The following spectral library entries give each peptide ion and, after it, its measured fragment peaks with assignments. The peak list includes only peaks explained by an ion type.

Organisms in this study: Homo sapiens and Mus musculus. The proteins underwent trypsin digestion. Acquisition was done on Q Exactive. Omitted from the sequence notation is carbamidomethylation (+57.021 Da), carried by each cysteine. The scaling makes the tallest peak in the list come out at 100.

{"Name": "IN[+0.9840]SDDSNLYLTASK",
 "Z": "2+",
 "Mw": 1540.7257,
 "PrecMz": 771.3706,
 "productMz": [1541.732, 682.378, 406.230, 1428.663, 1226.585, 519.315, 996.539, 234.145, 1111.570, 305.181, 909.502, 373.208, 795.452, 318.093, 147.113, 433.121, 1313.620, 129.102, 203.066, 229.119, 316.150],
 "relInt": [100, 89, 86, 70, 52, 52, 49, 47, 39, 39, 36, 34, 29, 23, 21, 21, 18, 18, 17, 17, 16],
 "ion": ["p", "y6", "y4", "y13", "y11", "y5", "y9", "y2", "y10", "y3", "y8", "int(LTAS)", "y7", "int(N[+0.9840]SD)", "y1", "int(N[+0.9840]SDD)", "y12", "y1-H2O", "int(N[+0.9840]S)", "b2", "b3"]}
ID confidence: confident

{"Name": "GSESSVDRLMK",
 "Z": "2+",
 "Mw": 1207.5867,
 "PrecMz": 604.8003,
 "productMz": [662.366, 274.103, 343.125, 430.158, 761.431, 935.506, 256.093, 848.470, 246.108, 529.225, 516.259, 147.113],
 "relInt": [100, 44, 35, 30, 30, 21, 21, 21, 18, 18, 14, 4],
 "ion": ["y5", "b3", "b4-H2O", "b5-H2O", "y6", "y8", "b3-H2O", "y7", "a3", "b6-H2O", "int(DRLM)", "y1"]}
ID confidence: confident